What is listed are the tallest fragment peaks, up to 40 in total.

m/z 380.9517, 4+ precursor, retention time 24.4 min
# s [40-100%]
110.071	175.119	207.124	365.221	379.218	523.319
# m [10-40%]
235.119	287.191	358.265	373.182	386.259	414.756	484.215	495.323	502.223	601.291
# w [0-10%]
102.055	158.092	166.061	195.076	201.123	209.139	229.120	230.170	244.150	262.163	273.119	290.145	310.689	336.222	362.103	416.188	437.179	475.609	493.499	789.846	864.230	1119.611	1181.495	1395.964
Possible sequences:
- (tmt)-GVHPHVVEM(ox)DR - high
Modified residues: a TMT 6/10/11-plex tag on the N-terminus and oxidation on M9; Chemical formula: C62[13C]4H106N19[15N]O19S; Intensity explained: 70%; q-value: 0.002; From protein: Nebulette (NEBL, A0A5F9D632); Location: 824-834; Taxon: Oryctolagus cuniculus; Order taken from the database: V6-E8
What each peak is:
110.071: H immonium
207.124: int. HP-CO
523.319: b3
175.119: y1
379.218: b5++
386.259: b2
358.265: a2
235.119: int. HP
287.191: b1
502.223: y4-CH4SO
373.182: y3-CH4SO
601.291: y5-CH4SO
495.323: a3
290.145: y2
230.170: tag ion
262.163: b3++
437.179: y3
310.689: b4++
158.092: y1-NH3
273.119: y2-NH3
102.055: E immonium

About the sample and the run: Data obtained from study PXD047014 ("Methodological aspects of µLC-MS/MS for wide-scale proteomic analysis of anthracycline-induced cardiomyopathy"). Organism(s): Oryctolagus cuniculus. The proteins were cleaved with trypsin. Peptides were fragmented with HCD and the spectra were recorded on Q Exactive.